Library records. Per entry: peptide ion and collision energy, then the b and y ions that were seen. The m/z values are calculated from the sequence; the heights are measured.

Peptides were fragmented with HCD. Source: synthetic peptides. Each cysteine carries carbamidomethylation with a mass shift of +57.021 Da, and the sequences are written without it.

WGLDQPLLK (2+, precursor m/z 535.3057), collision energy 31
<pre>
923.499;4.00 [b8+]
883.525;100.00 [y8+]
826.503;37.99 [y7+]
810.414;5.00 [b7+]
713.419;50.00 [y6+]
598.392;33.01 [y5+]
472.219;14.00 [b4+]
470.334;74.02 [y4+]
373.281;6.00 [y3+]
357.192;7.00 [b3+]
260.197;27.00 [y2+]
244.108;35.01 [b2+]
147.113;77.00 [y1+]
</pre>

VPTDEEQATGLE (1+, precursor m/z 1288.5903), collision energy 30
<pre>
1141.537;23.00 [b11+]
1028.453;31.01 [b10+]
971.432;16.00 [b9+]
870.384;81.98 [b8+]
799.347;100.00 [b7+]
671.288;85.01 [b6+]
618.309;13.00 [y6+]
542.246;39.99 [b5+]
419.214;15.00 [y4+]
413.203;29.00 [b4+]
197.128;18.99 [b2+]
</pre>

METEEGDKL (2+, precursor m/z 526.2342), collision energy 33
<pre>
920.421;42.99 [y8+]
791.378;100.00 [y7+]
690.330;20.00 [y6+]
561.288;35.01 [y5+]
491.181;2.00 [b4+]
432.245;30.00 [y4+]
375.224;7.00 [y3+]
362.138;9.00 [b3+]
261.090;54.98 [b2+]
260.197;25.00 [y2+]
132.102;5.00 [y1+]
</pre>

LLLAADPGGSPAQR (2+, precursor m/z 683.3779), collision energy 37
<pre>
1139.580;3.00 [y12+]
1026.496;6.00 [y11+]
955.459;5.00 [y10+]
884.422;5.00 [y9+]
769.395;100.00 [y8+]
672.342;6.00 [y7+]
615.321;3.00 [y6+]
558.299;2.00 [y5+]
471.267;7.00 [y4+]
411.297;2.00 [b4+]
385.201;9.00 [y8++]
340.259;10.00 [b3+]
227.175;45.00 [b2+]
175.119;5.00 [y1+]
</pre>

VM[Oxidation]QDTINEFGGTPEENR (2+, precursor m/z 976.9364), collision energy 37
<pre>
1706.762;7.00 [y15+]
1578.703;10.00 [y14+]
1463.676;16.00 [y13+]
1362.628;21.00 [y12+]
1249.544;70.02 [y11+]
1135.501;27.00 [y10+]
1006.459;64.99 [y9+]
859.390;72.02 [y8+]
802.369;21.00 [y7+]
745.348;12.00 [y6+]
704.328;2.00 [b6+]
644.300;100.00 [y5+]
591.244;8.00 [b5+]
547.247;5.00 [y4+]
490.197;14.00 [b4+]
418.204;29.00 [y3+]
375.170;12.00 [b3+]
289.162;48.00 [y2+]
247.111;43.99 [b2+]
175.119;26.00 [y1+]
</pre>

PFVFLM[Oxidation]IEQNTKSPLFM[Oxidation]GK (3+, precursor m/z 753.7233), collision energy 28
<pre>
1395.694;3.00 [y12+]
1138.593;9.00 [y10+]
1081.555;17.00 [y18++]
1024.550;3.00 [y9+]
1008.021;70.02 [y17++]
993.511;9.00 [b8+]
958.486;74.02 [y16++]
923.502;8.00 [y8+]
884.952;39.99 [y15++]
864.469;8.00 [b7+]
828.410;39.99 [y14++]
795.407;20.00 [y7+]
776.397;2.00 [b13++]
754.893;16.00 [y13++]
751.385;9.00 [b6+]
708.375;18.99 [y6+]
698.350;11.00 [y12++]
633.829;7.00 [y11++]
604.349;9.00 [b5+]
569.800;6.00 [y10++]
498.238;8.00 [y4+]
491.265;15.00 [b4+]
354.691;1.00 [y6++]
351.170;9.00 [y3+]
344.197;52.00 [b3+]
245.128;100.00 [b2+]
204.134;9.00 [y2+]
147.113;5.00 [y1+]
</pre>

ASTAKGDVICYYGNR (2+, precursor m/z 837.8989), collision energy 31
<pre>
1516.721;2.00 [y13+]
1415.674;4.00 [y12+]
1344.636;20.00 [y11+]
1329.614;2.00 [b12+]
1216.542;100.00 [y10+]
1166.551;2.00 [b11+]
1159.520;18.01 [y9+]
1044.493;21.00 [y8+]
1003.488;2.00 [b10+]
945.425;29.00 [y7+]
843.457;7.00 [b9+]
832.341;37.01 [y6+]
802.380;8.00 [y14++]
758.864;15.00 [y13++]
730.373;9.00 [b8+]
708.340;18.01 [y12++]
672.822;34.01 [y11++]
672.310;11.00 [y5+]
631.305;11.00 [b7+]
516.278;8.00 [b6+]
509.247;11.00 [y4+]
459.256;5.00 [b5+]
346.183;12.00 [y3+]
331.161;14.00 [b4+]
289.162;2.00 [y2+]
260.124;12.00 [b3+]
175.119;5.00 [y1+]
159.076;2.00 [b2+]
</pre>